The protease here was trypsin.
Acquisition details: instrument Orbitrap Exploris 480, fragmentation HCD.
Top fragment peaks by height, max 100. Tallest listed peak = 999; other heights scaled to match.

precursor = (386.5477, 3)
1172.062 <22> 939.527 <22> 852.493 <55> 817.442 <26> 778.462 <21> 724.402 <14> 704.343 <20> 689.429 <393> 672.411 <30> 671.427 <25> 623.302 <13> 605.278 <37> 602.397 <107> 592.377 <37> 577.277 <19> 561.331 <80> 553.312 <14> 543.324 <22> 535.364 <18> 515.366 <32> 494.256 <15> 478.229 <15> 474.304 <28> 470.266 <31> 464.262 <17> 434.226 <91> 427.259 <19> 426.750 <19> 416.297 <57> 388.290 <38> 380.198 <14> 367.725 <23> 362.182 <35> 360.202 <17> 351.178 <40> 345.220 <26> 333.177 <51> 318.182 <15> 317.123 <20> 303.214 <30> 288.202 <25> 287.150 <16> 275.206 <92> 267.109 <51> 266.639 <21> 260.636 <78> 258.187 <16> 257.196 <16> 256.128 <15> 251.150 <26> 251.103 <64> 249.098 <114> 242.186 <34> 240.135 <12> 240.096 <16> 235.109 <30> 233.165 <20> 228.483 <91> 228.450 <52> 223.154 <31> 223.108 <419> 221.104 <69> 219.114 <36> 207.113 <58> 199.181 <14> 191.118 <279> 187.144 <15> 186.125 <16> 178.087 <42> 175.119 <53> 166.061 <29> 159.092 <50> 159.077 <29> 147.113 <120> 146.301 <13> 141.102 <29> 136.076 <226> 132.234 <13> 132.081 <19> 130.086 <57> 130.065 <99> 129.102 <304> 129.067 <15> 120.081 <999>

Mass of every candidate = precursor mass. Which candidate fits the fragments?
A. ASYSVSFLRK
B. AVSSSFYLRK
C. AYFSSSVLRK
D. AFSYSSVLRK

Candidate D: AFSYSSVLRK. Per candidate, the matched b and y ions number 4 for A, 3 for B, 9 for C and 13 for D.

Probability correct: 99%
Ion assignments: imm(F) at 120.081, y1-H2O at 129.102, y1-NH3 at 130.086, imm(Y) at 136.076, y1 at 147.113, a2 at 191.118, int FS-CO at 207.113, b2 at 219.114, int SY-CO at 223.108, int FS at 235.109, int SY at 251.103, y4^2 at 258.187, y2 at 303.214, y6^2 at 345.220, y3 at 416.297, y7^2 at 426.750, y8^2 at 470.266, y4 at 515.366, y5 at 602.397, y6 at 689.429, y7 at 852.493, y8 at 939.527